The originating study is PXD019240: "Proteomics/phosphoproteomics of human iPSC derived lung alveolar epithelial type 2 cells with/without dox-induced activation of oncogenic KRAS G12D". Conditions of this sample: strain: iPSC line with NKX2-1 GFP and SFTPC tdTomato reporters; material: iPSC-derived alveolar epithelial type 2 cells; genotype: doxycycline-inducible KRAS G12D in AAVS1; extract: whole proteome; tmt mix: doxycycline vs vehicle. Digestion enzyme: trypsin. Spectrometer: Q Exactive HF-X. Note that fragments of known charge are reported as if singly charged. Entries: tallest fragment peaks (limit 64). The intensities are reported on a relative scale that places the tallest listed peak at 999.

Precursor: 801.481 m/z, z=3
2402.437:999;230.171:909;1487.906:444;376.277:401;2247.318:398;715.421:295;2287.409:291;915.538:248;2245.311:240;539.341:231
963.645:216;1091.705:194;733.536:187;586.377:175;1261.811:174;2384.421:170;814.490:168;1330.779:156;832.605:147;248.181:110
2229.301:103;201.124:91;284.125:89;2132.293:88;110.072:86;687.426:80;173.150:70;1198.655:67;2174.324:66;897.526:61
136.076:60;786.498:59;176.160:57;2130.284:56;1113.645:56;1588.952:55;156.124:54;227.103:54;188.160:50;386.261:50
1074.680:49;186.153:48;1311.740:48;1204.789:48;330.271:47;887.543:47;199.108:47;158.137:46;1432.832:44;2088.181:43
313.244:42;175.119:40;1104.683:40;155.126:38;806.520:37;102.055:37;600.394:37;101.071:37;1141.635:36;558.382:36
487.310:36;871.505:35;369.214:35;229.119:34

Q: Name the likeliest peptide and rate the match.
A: DLK[TMT6plex]EVTPEGLQMVK[TMT6plex]K[TMT6plex] - 99%

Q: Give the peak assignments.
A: 101.071 (imm Q), 102.055 (imm E), 199.108 (internal TP), 201.124 (a2), 227.103 (internal PE), 229.119 (b2), 230.171 (tag ion), 284.125 (internal PEG), 376.277 (y1), 487.310 (internal K[TMT6plex]E), 558.382 (a3), 586.377 (b3), 600.394 (internal LK[TMT6plex]E), 687.426 (a4), 715.421 (b4), 733.536 (y2), 786.498 (a5), 814.490 (b5), 832.605 (y3), 887.543 (a6), 897.526 (b6-H2O), 915.538 (b6), 963.645 (y4), 1074.680 (y5-NH3), 1091.705 (y5), 1113.645 (a8), 1141.635 (b8), 1198.655 (b9), 1204.789 (y6), 1261.811 (y7), 1311.740 (b10), 1487.906 (y9), 1588.952 (y10), 2174.324 (y13), 2287.409 (y14), 2402.437 (precursor)

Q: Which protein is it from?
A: Bifunctional phosphoribosylaminoimidazole carboxylase/phosphoribosylaminoimidazole succinocarboxamide synthetase (PAICS, P22234), residues 233 to 247.

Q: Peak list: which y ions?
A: y1, y2, y3, y4, y5, y6, y7, y9, y10, y13 and y14.

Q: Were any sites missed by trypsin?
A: 2 left uncut: after K3 and K14.